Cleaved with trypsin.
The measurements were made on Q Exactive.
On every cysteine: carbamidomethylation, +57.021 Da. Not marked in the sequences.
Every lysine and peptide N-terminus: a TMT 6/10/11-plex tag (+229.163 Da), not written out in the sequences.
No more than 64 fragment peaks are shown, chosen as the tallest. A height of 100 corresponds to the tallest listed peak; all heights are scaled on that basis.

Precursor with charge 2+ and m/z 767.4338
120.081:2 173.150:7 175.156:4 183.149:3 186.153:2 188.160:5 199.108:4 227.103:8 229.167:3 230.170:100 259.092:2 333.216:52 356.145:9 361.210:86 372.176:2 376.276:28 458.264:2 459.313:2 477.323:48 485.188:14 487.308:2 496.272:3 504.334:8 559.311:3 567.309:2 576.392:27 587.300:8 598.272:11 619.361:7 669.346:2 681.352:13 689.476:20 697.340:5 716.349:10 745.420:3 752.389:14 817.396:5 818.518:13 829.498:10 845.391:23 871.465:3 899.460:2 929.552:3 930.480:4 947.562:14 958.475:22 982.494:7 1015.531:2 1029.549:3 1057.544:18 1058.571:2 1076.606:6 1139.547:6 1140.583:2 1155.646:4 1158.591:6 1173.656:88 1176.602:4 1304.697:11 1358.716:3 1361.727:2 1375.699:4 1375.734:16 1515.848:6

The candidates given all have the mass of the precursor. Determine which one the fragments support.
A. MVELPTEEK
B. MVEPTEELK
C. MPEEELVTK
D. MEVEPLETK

Choice C (MPEEELVTK).

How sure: 99%
Matched peaks: internal-PE-CO at 199.108, internal-PE at 227.103, whole tag at 230.170, internal-EE at 259.092, a1 at 333.216, internal-PEE at 356.145, b1 at 361.210, internal-EEL at 372.176, y1 at 376.276, b2 at 458.264, y2-H2O at 459.313, y2 at 477.323, internal-PEEE at 485.188, a3 at 559.311, y3 at 576.392, internal-PEEEL at 598.272, y4 at 689.476, internal-PEEELV at 697.340, b4 at 716.349, a5 at 817.396, y5 at 818.518, b5 at 845.391, y6-H2O at 929.552, a6 at 930.480, y6 at 947.562, b6 at 958.475, a7 at 1029.549, b7 at 1057.544, y7 at 1076.606, b8-H2O at 1140.583, y8-H2O at 1155.646, b8 at 1158.591, y8 at 1173.656